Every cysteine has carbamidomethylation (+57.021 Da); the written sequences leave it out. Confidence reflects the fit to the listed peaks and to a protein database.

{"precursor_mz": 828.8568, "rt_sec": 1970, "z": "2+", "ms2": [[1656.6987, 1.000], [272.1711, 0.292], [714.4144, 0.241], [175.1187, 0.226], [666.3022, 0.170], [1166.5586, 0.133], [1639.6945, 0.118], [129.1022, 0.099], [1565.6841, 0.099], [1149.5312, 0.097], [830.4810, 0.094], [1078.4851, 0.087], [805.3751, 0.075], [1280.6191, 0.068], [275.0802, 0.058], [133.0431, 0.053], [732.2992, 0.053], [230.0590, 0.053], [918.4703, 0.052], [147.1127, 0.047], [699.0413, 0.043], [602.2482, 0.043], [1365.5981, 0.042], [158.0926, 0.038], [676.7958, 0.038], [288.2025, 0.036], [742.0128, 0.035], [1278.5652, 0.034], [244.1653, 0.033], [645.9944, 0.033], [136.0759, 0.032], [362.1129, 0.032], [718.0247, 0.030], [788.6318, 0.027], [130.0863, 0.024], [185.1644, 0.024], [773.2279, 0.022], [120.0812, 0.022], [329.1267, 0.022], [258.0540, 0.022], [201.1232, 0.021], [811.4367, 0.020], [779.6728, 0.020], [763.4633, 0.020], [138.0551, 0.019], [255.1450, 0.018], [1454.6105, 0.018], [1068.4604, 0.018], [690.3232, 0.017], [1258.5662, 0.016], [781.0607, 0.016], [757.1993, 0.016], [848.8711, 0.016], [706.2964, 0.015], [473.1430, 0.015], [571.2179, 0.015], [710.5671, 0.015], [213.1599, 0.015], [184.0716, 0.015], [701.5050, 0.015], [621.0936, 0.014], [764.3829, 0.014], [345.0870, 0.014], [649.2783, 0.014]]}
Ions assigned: 133.0431 is a1, 136.0759 is Imm-Y, 158.0926 is y1-17, 175.1187 is y1, 258.0540 is b2-17, 275.0802 is b2, 329.1267 is int PAC, 345.0870 is b3-17, 362.1129 is b3, 473.1430 is b4-18, 649.2783 is y5-17, 666.3022 is y5, 805.3751 is y6-17, 1078.4851 is y8-17, 1149.5312 is y9-17, 1166.5586 is y9, 1278.5652 is y10-17, 1365.5981 is y11-17, 1656.6987 is p
Peptide: CNSEACIRPACYR (probable)
Mods: only the fixed ones | Chemical formula: C65H105N23O22S3 | Theoretical neutral mass: 1655.6967 Da | Precursor error: +1.4 ppm | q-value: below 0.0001 | Order not shown by the fragments: C1-N2, A5-R8, P9-Y12

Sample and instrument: The biological material was derived from Schistosoma mansoni. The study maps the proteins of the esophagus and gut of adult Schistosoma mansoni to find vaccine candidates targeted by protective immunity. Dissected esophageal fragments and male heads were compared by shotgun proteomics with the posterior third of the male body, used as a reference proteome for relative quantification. Conditions of this sample: material: male head; time: adult, 45 days after mouse infection; sex: male. Digest: trypsin.